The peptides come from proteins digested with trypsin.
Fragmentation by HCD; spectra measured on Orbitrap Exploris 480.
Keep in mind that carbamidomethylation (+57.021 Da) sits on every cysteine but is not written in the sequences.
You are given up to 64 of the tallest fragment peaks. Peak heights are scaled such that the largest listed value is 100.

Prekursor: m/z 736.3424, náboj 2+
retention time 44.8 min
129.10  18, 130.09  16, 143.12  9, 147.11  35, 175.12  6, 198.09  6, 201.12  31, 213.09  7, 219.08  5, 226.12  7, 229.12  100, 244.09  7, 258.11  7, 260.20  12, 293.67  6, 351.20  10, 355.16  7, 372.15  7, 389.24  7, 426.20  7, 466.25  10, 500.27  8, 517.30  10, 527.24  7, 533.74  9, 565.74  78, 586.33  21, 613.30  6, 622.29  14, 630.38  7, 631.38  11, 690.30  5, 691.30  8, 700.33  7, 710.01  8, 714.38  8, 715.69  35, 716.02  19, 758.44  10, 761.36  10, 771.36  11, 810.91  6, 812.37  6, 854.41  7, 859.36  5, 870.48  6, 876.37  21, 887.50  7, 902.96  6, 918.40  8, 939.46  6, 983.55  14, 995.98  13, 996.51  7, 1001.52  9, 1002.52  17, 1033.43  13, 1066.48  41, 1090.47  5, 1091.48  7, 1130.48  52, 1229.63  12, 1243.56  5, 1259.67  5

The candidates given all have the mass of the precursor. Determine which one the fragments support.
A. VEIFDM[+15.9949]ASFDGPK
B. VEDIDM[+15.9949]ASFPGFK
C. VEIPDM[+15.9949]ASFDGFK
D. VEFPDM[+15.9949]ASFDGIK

C fits best. Matched b and y ion counts: 6 for A, 5 for B, 12 for C and 5 for D.

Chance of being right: 99%
Peak labels: 147.11 y1 +K, 351.20 y3 +GF, 613.30 y5 +FD, 700.33 y6 +S, 771.36 y7 +A, 918.40 y8 +M[+15.9949], 1033.43 y9 +D, 1130.48 y10 +P, 565.74 y10^2+, 1243.56 y11 +I, 622.29 y11^2+, 229.12 b2 +VE, 129.10 y1-H2O, 130.09 y1-NH3, 1066.48 y10-CH4SO, 533.74 y10-CH4SO^2+, 201.12 a2, 213.09 internal PD, 219.08 internal M[+15.9949]A